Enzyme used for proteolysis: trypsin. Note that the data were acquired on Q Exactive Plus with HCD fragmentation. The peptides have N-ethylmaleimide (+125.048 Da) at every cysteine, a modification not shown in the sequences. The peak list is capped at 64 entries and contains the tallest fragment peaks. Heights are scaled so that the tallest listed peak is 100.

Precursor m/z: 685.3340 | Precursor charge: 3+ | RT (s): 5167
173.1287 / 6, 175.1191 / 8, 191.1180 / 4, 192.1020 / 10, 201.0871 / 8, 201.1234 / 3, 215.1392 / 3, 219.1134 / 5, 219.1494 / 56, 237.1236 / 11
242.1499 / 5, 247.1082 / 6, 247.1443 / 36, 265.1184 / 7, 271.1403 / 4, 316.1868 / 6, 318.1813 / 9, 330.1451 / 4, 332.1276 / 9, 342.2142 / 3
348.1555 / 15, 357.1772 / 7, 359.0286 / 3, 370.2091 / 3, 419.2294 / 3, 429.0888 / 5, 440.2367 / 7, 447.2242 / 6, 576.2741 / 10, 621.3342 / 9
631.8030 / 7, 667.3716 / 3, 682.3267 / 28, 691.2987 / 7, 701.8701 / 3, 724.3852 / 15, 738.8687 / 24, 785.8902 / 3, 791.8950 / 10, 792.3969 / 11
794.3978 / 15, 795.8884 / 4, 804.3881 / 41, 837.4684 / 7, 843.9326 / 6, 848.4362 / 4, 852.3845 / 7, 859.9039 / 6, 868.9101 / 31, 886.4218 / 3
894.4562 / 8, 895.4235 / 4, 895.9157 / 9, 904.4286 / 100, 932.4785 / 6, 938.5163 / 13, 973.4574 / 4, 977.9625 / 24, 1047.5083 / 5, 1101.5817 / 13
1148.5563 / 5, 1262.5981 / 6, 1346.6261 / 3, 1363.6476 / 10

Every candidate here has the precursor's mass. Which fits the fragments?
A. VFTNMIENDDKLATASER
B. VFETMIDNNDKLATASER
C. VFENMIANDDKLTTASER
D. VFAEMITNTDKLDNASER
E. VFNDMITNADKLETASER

(D)

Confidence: almost certain
Peak labels: 175.1191 [y1], 191.1180 [internal FA-CO], 201.0871 [internal AE], 215.1392 [internal IT], 219.1134 [internal FA], 219.1494 [a2], 247.1443 [b2], 318.1813 [b3], 330.1451 [internal FAE-H2O], 332.1276 [internal AEM], 348.1555 [internal FAE], 419.2294 [a4], 447.2242 [b4], 576.2741 [y5], 631.8030 [y11²⁺], 682.3267 [y12²⁺], 691.2987 [y6], 738.8687 [y13²⁺], 792.3969 [b7], 804.3881 [y7], 859.9039 [y15-H2O²⁺], 868.9101 [y15²⁺], 895.4235 [y16-H2O²⁺], 895.9157 [y16-NH3²⁺], 904.4286 [y16²⁺], 932.4785 [y8], 977.9625 [y17²⁺], 1047.5083 [y9], 1148.5563 [y10], 1262.5981 [y11], 1346.6261 [y12-NH3], 1363.6476 [y12]